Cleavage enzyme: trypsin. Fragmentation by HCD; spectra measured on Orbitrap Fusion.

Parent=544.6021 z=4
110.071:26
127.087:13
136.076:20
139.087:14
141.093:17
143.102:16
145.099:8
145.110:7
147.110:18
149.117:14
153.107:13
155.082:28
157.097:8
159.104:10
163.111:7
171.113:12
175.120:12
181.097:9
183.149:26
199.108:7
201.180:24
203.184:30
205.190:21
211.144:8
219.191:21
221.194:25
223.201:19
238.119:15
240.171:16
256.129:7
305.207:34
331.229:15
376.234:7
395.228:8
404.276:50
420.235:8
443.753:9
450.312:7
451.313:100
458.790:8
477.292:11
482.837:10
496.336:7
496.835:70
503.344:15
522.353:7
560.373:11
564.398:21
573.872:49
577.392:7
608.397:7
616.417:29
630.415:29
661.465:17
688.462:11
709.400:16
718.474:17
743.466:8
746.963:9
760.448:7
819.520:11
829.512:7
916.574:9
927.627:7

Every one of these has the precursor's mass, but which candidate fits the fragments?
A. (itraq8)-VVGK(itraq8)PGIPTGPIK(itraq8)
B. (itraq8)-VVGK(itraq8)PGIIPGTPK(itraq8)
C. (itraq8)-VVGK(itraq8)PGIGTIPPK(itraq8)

A, which is (itraq8)-VVGK(itraq8)PGIPTGPIK(itraq8). Matched b and y ion counts: 13 for A, 9 for B and 9 for C.

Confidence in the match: secure, 99%
Peak labels: PTG-H2O internal at 238.119 | PTG internal at 256.129 | y3^2+ at 331.229 | b1 at 404.276 | y1 at 451.313 | y6^2+ at 458.790 | b4^2+ at 496.835 | b2 at 503.344 | b3 at 560.373 | y2 at 564.398 | b6^2+ at 573.872 | b7^2+ at 630.415 | y4 at 718.474 | y5 at 819.520 | y6 at 916.574